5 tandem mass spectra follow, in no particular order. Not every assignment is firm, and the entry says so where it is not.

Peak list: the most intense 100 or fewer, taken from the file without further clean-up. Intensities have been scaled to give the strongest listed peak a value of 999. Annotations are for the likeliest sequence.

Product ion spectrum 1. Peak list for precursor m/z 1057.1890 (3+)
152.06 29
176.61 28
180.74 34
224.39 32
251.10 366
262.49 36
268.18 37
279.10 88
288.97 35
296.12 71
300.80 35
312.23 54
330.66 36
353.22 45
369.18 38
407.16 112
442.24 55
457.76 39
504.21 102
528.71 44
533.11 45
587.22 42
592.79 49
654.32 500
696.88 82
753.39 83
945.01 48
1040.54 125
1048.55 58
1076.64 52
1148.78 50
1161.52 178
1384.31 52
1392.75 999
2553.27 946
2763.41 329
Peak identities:
1392.75	y14
2553.27	y25
654.32	y6
251.10	a2
2763.41	y27
1040.54	y10
407.16	b3
504.21	b4
279.10	b2
753.39	y7
696.88	y14++
442.24	y4
353.22	VPGV internal
Interpretation: DYQPLPGMSENPSVYVPGVVSTVVPDSAHK
How sure: 90%
Bonds covered: 9 of 29
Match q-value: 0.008
Cleavage: one end was not made by the enzyme

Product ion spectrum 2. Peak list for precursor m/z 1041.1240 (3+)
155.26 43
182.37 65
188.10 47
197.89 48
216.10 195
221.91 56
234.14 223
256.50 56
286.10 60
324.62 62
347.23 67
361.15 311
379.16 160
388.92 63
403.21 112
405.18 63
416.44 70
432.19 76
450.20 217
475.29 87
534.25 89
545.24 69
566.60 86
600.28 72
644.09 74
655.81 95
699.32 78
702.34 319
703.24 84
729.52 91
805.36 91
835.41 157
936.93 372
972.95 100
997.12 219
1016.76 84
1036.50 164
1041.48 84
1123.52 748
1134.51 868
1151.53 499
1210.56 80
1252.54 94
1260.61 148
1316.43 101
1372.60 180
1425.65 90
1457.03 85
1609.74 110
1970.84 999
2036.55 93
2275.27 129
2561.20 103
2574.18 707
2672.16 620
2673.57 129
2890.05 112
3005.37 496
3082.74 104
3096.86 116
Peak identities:
1970.84	y19
1134.51	b11-NH3
1123.52	y11
2574.18	y26-H3PO4
2672.16	y26
1151.53	b11
936.93	y19-H3PO4++
361.15	b3-H2O
234.14	y2
450.20	b4
216.10	b2
1036.50	y10
379.16	b3
835.41	y8
403.21	PAPH internal
1609.74	y16
1252.54	y24++
805.36	y16++
1425.65	y14
534.25	PHPMA internal
475.29	y4
1210.56	y12
432.19	b4-H2O
600.28	b6-H2O
347.23	y3
188.10	a2
Interpretation: QSYAPAPHPMAPPS[Phospho]PSTNSSSNSSGEQLSK
How sure: 85%
Bonds covered: 14 of 29
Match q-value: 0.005

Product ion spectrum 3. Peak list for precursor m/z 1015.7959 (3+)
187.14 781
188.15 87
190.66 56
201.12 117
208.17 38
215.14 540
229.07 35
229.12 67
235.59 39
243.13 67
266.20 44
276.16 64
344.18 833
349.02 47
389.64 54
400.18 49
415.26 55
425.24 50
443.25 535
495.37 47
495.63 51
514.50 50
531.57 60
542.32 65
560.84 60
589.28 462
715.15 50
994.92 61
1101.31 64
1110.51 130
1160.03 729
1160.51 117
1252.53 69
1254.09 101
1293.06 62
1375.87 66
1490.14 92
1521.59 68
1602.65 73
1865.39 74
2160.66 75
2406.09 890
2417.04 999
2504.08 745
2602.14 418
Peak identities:
2417.04	y22
2406.09	y23-H3PO4
344.18	b3
187.14	a2
2504.08	y23
1160.03	y22-H3PO4++
215.14	b2
443.25	b4
589.28	y5
1160.51	y21++
201.12	VT internal
188.15	a2 M+1
1602.65	y13
1252.53	y23++
243.13	LE internal
229.12	EV internal
542.32	b5
276.16	y2
1293.06	y24-H2O++
415.26	a4
425.24	b4-H2O
400.18	SPSQ internal
Interpretation: TLEVVSPSQSVTGSAGHTPYYQS[Phospho]PTDEK
How sure: 70%
Also possible: TLEVVSPSQSVTGSAGHT[Phospho]PYYQSPTDEK - 15%
These differ only in where the modification sits.

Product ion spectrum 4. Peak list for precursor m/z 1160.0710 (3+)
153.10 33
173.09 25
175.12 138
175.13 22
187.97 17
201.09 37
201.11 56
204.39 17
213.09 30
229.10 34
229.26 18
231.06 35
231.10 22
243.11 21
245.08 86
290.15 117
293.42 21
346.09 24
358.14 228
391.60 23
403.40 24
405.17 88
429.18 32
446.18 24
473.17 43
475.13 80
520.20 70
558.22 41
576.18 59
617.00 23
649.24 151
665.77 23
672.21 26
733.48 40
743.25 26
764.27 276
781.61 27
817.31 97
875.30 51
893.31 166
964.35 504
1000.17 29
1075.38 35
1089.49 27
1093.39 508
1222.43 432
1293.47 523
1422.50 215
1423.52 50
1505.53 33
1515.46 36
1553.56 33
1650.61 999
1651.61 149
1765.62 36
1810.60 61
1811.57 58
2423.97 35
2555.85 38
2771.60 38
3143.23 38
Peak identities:
1650.61	y14
1293.47	y11
1093.39	y9
964.35	y8
1222.43	y10
764.27	y6
358.14	PME internal
893.31	y7
649.24	y5
1651.61	y14 M+1
175.12	y1
290.15	y2
405.17	y3
245.08	DE internal
475.13	b4
520.20	y4
576.18	b5
201.11	PM-CO internal
875.30	y7-H2O
473.17	DPME internal
558.22	PMEAE internal
201.09	EA internal
1765.62	y15
1075.38	y9-H2O
231.06	b2
229.10	PM internal
1553.56	y13
429.18	PMEA internal
213.09	DP internal
173.09	EA-CO internal
346.09	b3
231.10	ET internal
243.11	NQ internal
Interpretation: DDDETEEDNNQDEYDPMEAEEAEDEDDDR isolated at M+1
How sure: 55%
Also possible: DDDETEEDN[Deamidated]NQDEYDPMEAEEAEDEDDDR - 20%; DDDETEEDNN[Deamidated]QDEYDPMEAEEAEDEDDDR - 20%; DDDETEEDNNQ[Deamidated]DEYDPMEAEEAEDEDDDR - 5%
A deamidated peptide is hard to tell from a heavier isotope of the unmodified one.

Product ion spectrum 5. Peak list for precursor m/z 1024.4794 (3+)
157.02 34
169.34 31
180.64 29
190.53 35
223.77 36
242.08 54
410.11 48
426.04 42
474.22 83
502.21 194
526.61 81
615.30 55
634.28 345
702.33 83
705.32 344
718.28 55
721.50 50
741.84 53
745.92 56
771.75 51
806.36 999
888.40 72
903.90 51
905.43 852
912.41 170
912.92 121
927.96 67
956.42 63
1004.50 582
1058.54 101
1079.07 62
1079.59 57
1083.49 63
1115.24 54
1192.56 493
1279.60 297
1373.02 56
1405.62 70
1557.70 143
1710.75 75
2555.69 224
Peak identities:
806.36	y8
905.43	y9
1004.50	y10
1192.56	y12
634.28	y6
705.32	y7
1279.60	y13
502.21	b5
1058.54	b11
474.22	a5
702.33	b7
888.40	y9-NH3
615.30	b6
242.08	b3-H2O
Interpretation: GSDELLSGSVLSSPNSNM[Oxidation]SGMVVTANGNDSK isolated at M+1
How sure: 85%
Bonds covered: 11 of 30
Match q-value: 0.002

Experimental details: The sample was sourced from Mus musculus. Proteins were subjected to digestion with trypsin. For these measurements the instrument was Q Exactive HF. The software merged each recognised isotope cluster into one peak at charge 1.